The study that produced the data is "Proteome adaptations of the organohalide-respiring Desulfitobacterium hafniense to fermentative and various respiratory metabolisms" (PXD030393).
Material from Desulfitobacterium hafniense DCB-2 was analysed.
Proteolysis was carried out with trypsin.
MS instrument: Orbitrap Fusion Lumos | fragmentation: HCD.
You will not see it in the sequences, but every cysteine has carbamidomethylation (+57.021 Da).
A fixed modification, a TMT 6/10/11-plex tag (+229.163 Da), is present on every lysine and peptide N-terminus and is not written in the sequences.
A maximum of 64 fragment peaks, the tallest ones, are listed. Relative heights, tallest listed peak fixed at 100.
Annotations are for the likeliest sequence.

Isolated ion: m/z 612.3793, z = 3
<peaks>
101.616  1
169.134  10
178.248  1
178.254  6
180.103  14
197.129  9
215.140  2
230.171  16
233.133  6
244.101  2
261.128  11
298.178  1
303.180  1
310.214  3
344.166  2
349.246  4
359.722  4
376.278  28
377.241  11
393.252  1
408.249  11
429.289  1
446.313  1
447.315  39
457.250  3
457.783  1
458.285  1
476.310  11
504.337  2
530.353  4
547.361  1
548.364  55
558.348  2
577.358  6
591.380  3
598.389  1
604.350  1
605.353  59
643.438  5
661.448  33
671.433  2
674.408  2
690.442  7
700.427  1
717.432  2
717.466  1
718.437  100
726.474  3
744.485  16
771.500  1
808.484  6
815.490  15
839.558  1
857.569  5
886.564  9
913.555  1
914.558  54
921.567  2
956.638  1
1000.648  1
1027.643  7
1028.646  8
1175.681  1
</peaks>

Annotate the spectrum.
376.278 [y1 +K] | 447.315 [y2 +A] | 548.364 [y3 +T] | 661.448 [y4 +L] | 808.484 [y5 +M(ox)] | 921.567 [y6 +I] | 377.241 [b1 +F] | 476.310 [b2 +V] | 605.353 [b3 +E] | 718.437 [b4 +L] | 815.490 [b5 +P] | 914.558 [b6 +V] | 1027.643 [b7 +I] | 530.353 [y3-18] | 643.438 [y4-18] | 744.485 [y5-64] | 857.569 [y6-64] | 956.638 [y7-64] | 700.427 [b4-18] | 349.246 [a1] | 577.358 [a3] | 690.442 [a4] | 886.564 [a6] | 169.134 [PV-28 internal] | 197.129 [PV internal] | 215.140 [LT internal] | 233.133 [IM(ox)-28 internal] | 261.128 [IM(ox) internal] | 310.214 [LPV internal] | 457.250 [PVIM(ox) internal] | 230.171 [cleaved tag] | 1028.646 [b7 isotope]

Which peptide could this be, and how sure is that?
FVELPVIM(ox)LTAK
Estimated confidence: almost certain